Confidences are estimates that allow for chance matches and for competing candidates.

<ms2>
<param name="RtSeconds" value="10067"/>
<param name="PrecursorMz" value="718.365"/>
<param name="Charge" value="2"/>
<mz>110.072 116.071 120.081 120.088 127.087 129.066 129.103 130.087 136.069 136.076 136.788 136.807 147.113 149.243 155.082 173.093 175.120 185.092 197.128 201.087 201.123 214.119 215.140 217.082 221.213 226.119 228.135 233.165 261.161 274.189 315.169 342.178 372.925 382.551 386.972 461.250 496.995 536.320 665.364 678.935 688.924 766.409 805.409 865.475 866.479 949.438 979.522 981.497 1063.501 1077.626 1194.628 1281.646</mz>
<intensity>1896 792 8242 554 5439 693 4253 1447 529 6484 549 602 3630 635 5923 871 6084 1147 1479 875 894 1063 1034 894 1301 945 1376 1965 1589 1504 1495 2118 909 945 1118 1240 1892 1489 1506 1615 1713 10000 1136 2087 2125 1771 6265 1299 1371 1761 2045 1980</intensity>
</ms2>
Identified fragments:
- y1+ +R, 175.120
- y2+ +V, 274.189
- y4+ +YV, 536.320
- y5+ +E, 665.364
- y6+ +T, 766.409
- y7+ +V, 865.475
- y8+ +N, 979.522
- y11+ +SSQ, 1281.646
- b2+ +GP, 155.082
- a2+, 127.087
- a3+, 214.119
- int(PS), 185.092
- int(VT), 201.123
- int(NVT), 315.169
- int(QNV), 342.178
- immonium Y, 136.076
- y7+ isotope, 866.479
Peptide matches: {"GPSSQNVTEYVVR": "99%"}
Molecular formula: C61H98N18O22; Calculated monoisotopic mass: 1434.7103 Da; Intensity explained: 51%; Bond coverage: 8 of 12; Protein: General transcription factor IIF subunit 1 (GTF2F1, P35269); Species: Homo sapiens; Neutral mass: 1434.715 Da; Stretches of unproven order: G1-P2, S3-Q5, Y10-V11

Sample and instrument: Source species: Homo sapiens. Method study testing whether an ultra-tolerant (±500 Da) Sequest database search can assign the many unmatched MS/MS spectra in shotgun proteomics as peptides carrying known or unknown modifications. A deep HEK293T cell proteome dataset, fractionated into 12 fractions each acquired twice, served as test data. Sample conditions: strain: HEK293T; material: cells; method: Q Exactive, data-dependent MS/MS. The experiment used HCD for fragmentation.